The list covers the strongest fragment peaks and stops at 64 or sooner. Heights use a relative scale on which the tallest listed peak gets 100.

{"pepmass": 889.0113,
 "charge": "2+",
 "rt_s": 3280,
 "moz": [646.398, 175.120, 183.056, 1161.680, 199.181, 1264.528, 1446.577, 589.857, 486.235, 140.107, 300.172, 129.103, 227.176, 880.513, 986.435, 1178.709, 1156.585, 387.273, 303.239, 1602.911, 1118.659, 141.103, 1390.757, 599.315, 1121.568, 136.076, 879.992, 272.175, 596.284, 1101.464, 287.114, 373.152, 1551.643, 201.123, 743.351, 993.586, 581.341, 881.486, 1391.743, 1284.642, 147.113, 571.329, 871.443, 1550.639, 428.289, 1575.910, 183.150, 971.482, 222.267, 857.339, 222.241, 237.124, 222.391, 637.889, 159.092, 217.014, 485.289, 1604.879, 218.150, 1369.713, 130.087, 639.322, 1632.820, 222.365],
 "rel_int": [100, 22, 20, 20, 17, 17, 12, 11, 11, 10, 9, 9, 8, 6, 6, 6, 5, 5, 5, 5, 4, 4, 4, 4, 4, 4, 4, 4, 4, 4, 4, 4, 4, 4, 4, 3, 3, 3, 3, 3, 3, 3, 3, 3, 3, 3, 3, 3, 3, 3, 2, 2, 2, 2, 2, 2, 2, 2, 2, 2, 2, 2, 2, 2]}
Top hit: IWADIPAPK(+56.03)RGEIVR [0.35]
Neutral mass: 1776.008 Da
Labelled peaks:
y1 +R: 175.12
y3 +IV: 387.27
y10: 1178.71
y10^2: 589.86
y11^2 +I: 646.40
b2 +IW: 300.17
b4 +AD: 486.24
b5 +I: 599.32
b12: 1390.76
b14 +IV: 1602.91
y8-17: 993.59
y10-17: 1161.68
y10-17^2: 581.34
y11-17^2: 637.89
a2: 272.18
a5: 571.33
internal WAD: 373.15
imm(W): 159.09

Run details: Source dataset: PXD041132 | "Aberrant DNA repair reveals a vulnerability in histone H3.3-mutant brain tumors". Biological source: Homo sapiens. Recorded for this sample: strain: U2OS; material: cells (histone gel bands from total extract). Cleavage enzyme: trypsin. MS instrument: Q Exactive HF | fragmentation: HCD.